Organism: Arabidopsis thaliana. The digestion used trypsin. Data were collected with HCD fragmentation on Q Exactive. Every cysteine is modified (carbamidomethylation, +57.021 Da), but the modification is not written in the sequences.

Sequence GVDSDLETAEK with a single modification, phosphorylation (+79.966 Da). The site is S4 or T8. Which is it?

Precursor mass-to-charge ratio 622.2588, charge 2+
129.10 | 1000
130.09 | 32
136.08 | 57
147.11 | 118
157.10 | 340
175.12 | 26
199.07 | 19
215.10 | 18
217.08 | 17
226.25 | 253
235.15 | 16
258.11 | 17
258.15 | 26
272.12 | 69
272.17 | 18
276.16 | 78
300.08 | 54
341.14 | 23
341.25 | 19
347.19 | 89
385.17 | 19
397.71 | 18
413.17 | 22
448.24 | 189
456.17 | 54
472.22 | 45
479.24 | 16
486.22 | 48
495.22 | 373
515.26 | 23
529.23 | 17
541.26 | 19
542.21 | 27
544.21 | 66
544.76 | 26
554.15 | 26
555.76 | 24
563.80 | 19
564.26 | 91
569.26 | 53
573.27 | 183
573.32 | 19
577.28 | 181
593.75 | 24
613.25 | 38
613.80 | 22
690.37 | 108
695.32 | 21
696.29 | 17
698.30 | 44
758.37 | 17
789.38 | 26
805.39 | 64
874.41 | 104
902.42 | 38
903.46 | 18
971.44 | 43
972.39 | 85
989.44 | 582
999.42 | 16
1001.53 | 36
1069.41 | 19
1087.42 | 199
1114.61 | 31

A modification at S4 accounts for y(4)+ at 448.24, y(5)+ at 577.28 and y(6)+ at 690.37, whereas one at T8 does not. The answer is S4, corresponding to GVDS[Phospho]DLETAEK.

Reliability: 99%
Interpreted peaks: 129.10 (a(2)+), 130.09 (y(1)-NH3+), 147.11 (y(1)+), 157.10 (b(2)+), 215.10 (VD internal), 258.15 (y(2)-H2O+), 272.12 (b(3)+), 276.16 (y(2)+), 341.14 (b(4)-H3PO4+), 347.19 (y(3)+), 448.24 (y(4)+), 456.17 (b(5)-H3PO4+), 495.22 (y(9)-H3PO4++), 544.21 (y(9)++), 544.76 (y(10)-H3PO4++), 554.15 (b(5)+), 569.26 (b(6)-H3PO4+), 573.27 (precursor-H3PO4++), 577.28 (y(5)+), 593.75 (y(10)++), 613.25 (precursor-H2O++), 690.37 (y(6)+), 698.30 (b(7)-H3PO4+), 805.39 (y(7)+), 874.41 (y(8)-H3PO4+), 972.39 (y(8)+), 989.44 (y(9)-H3PO4+), 999.42 (b(10)-H3PO4+), 1069.41 (y(9)-H2O+), 1087.42 (y(9)+)